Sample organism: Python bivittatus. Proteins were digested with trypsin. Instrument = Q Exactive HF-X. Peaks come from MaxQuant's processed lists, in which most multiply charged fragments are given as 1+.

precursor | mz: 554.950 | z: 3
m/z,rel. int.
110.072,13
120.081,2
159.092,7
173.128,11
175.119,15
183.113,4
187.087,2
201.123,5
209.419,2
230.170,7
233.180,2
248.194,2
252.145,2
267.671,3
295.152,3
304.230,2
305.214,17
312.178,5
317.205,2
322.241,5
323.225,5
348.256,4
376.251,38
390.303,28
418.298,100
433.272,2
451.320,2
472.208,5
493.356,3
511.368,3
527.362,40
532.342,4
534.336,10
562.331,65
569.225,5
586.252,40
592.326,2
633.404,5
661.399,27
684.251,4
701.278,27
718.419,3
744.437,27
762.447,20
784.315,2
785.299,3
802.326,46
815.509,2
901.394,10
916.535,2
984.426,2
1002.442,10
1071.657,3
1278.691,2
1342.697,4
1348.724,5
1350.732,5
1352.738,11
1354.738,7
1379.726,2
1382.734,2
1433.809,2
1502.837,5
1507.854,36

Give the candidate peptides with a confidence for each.
- (+304.21)-AWVTVTN(+0.98)NC(+57.02)HR, 99%

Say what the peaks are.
{"175.119": "y1", "312.178": "y2", "472.208": "y3", "586.252": "y4", "701.278": "y5", "802.326": "y6", "901.394": "y7", "1002.442": "y8", "376.251": "b1", "562.331": "b2", "661.399": "b3", "762.447": "b4", "295.152": "y2-NH3", "569.225": "y4-NH3", "684.251": "y5-NH3", "784.315": "y6-H2O", "785.299": "y6-NH3", "984.426": "y8-H2O", "744.437": "b4-H2O", "348.256": "a1", "534.336": "a2", "633.404": "a3", "173.128": "internal VT-CO", "183.113": "internal VT-H2O", "201.123": "internal VT", "110.072": "immonium H", "159.092": "immonium W", "305.214": "intact tag"}

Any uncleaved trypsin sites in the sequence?
No, none.

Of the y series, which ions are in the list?
y1, y2, y3, y4, y5, y6, y7 and y8.

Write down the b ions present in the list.
b1, b2, b3 and b4.